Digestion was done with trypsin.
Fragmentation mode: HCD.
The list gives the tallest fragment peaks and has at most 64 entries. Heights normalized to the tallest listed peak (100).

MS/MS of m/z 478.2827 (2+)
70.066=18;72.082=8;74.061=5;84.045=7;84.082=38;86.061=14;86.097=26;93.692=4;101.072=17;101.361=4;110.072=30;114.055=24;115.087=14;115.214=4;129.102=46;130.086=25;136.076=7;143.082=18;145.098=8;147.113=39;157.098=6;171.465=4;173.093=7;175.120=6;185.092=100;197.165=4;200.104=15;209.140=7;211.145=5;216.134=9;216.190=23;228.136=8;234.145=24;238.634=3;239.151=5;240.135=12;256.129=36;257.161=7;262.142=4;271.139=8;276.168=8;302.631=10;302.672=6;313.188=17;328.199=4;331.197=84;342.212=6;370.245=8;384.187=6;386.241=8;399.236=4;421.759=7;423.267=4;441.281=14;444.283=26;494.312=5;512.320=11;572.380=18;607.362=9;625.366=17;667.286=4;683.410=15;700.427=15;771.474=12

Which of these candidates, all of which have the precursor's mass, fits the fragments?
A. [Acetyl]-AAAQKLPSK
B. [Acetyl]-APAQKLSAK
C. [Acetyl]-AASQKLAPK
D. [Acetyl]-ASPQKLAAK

Candidate A, [Acetyl]-AAAQKLPSK. How many b and y ions match? 14 for A, 3 for B, 6 for C and 3 for D.

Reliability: secure, 99%
Annotated peaks: 70.066 (immonium P), 84.045 (immonium Q-NH3), 84.082 (immonium K-NH3), 86.061 (a1), 86.097 (immonium L/I), 101.072 (immonium Q), 114.055 (b1), 115.087 (int(AA-CO)), 129.102 (y1-H2O), 130.086 (y1-NH3), 143.082 (int(AA)), 147.113 (y1), 157.098 (a2), 185.092 (b2), 200.104 (int(AQ)), 211.145 (int(LP)), 216.134 (y2-H2O), 228.136 (a3), 234.145 (y2), 256.129 (b3), 257.161 (int(QK)), 271.139 (int(AAQ)), 313.188 (b6 2+), 328.199 (int(AQK)), 331.197 (y3), 342.212 (y6-NH3 2+), 370.245 (int(QKL)), 384.187 (b4), 386.241 (y7 2+), 399.236 (int(AAQK)), 421.759 (y8 2+), 441.281 (int(AQKL)), 444.283 (y4), 572.380 (y5), 607.362 (b6-H2O), 625.366 (b6), 683.410 (y6-NH3), 771.474 (y7)